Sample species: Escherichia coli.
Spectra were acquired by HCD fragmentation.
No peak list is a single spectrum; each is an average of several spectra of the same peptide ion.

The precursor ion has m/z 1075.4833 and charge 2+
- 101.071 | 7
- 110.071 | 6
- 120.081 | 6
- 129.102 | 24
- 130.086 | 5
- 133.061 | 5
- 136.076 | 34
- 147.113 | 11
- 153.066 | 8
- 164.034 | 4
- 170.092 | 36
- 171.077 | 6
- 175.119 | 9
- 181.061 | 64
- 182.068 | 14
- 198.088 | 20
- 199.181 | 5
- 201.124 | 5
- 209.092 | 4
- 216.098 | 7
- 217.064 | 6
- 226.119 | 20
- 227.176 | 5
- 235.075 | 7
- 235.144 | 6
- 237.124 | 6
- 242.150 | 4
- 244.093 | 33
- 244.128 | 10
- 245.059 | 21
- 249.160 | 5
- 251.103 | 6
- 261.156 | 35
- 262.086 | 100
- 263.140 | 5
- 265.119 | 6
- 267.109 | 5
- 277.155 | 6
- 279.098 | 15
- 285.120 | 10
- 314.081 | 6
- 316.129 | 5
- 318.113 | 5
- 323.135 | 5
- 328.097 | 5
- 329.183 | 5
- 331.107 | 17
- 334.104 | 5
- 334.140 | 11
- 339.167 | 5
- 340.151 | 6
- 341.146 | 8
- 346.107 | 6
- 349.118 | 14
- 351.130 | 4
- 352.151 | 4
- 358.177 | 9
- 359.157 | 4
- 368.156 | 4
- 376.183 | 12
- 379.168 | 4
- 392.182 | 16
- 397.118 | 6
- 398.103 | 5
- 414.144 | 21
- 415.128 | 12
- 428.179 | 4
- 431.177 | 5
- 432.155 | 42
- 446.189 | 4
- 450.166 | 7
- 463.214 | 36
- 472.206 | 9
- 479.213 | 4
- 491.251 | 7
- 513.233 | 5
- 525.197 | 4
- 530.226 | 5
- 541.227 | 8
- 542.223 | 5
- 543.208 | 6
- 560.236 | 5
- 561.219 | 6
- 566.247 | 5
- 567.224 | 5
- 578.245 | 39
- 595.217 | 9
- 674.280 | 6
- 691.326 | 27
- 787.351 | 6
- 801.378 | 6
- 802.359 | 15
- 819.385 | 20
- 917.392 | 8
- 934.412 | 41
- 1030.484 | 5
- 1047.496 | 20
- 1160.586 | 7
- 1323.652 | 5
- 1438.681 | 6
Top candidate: NM(+15.99)STYVDYIIN(+0.98)QIDSDNK
Reliability: 99%
Modified residues: oxidation on M2 and deamidation on N11
Formula: C91H140N22O36S
Monoisotopic mass: 2148.9521 Da
Explained intensity: 70%
From protein: Outer membrane porin F (ompF, P02931)
Protein positions: 328-345
Fragment matches:
  101.07 Imm-Q
  129.10 y1-H2O
  130.09 y1-NH3
  136.08 Imm-Y
  147.11 y1
  198.09 b2-CH4SO
  199.18 int. II-CO
  216.10 int. N(+0.98)Q-CO
  217.06 int. M(+15.99)S-H2O
  227.18 int. II
  235.08 int. M(+15.99)S
  235.14 int. YV-CO
  237.12 int. TY-CO
  242.15 int. QI
  244.09 int. N(+0.98)Q
  244.13 y2-NH3
  245.06 b2-NH3
  249.16 int. YI-CO
  251.10 int. DY-CO
  261.16 y2
  262.09 b2
  263.14 int. YV
  265.12 int. TY
  277.16 int. YI
  279.10 int. DY
  285.12 b3-CH4SO
  331.11 b3-H2O
  334.14 int. STY-H2O
  349.12 b3
  352.15 int. STY
  358.18 y3-H2O
  359.16 y3-NH3
  376.18 y3
  392.18 int. DYI
  431.18 int. IDSD
  432.16 b4-H2O
  446.19 y4-NH3
  450.17 b4
  463.21 y4
  472.21 int. N(+0.98)QID
  479.21 int. TYVD
  491.25 int. VDYI
  541.23 int. YVDY
  542.22 int. YVDY 13C
  560.24 y5-H2O
  561.22 y5-NH3
  578.25 y5
  595.22 b5-H2O
  691.33 y6
  801.38 y7-H2O
  802.36 y7-NH3
  819.39 y7
  917.39 y8-NH3
  934.41 y8
  1047.50 y9
  1160.59 y10
  1323.65 y11
  1438.68 y12